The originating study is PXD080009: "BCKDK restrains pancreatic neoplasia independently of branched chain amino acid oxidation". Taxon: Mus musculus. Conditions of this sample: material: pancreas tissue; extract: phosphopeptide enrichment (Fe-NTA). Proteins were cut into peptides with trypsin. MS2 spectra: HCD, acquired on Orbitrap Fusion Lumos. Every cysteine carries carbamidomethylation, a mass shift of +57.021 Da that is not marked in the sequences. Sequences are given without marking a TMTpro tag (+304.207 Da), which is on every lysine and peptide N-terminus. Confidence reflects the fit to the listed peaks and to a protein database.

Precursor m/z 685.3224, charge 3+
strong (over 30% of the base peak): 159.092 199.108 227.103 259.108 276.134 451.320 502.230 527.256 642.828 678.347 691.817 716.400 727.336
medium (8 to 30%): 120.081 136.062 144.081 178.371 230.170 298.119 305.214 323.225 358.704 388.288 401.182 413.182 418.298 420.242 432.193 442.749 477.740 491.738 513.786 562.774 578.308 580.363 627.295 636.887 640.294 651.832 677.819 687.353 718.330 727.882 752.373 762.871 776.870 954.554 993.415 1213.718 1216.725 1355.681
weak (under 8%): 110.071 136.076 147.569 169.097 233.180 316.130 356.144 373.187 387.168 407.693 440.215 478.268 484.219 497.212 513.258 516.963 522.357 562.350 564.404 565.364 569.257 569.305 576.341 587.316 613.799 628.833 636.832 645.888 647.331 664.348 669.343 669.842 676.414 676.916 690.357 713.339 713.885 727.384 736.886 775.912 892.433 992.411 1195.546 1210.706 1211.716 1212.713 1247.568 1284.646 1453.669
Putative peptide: DRAS(+79.97)PAAAEEAVPEWA - near certain, 99%
Elemental formula: C80[13C]7H134N21[15N]2O32P
Calculated monoisotopic mass: 2052.9478 Da
Precursor error: -1.2 ppm
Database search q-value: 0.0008
Termini: one end was not made by the enzyme
Residues whose order the peaks leave open: A3-S4, P5-A6, P13-E14, W15-A16
Identified fragments:
159.092,imm. W
169.097,int. PA
199.108,int. PE-CO
227.103,int. PE
276.134,y2
298.119,int. EW-H2O
305.214,cleaved tag
316.130,int. EW
358.704,b4-H3PO4++
387.168,y3-H2O
407.693,b4++
413.182,int. PEW
420.242,b1
440.215,int. PAAAE
442.749,b6-H3PO4++
478.268,b7-H3PO4++
484.219,y4-H2O
491.738,b6++
502.230,y4
513.786,b8-H3PO4++
527.256,b7++
562.774,b8++
569.257,int. PAAAEE
576.341,b2
578.308,b9-H3PO4++
627.295,b9++
642.828,b10-H3PO4++
678.347,b11-H3PO4++
691.817,b10++
716.400,b4-H3PO4
718.330,b11-H2O++
727.336,b11++
727.882,b12-H3PO4++
776.870,b12++
1284.646,b10-H3PO4
1355.681,b11-H3PO4
1453.669,b11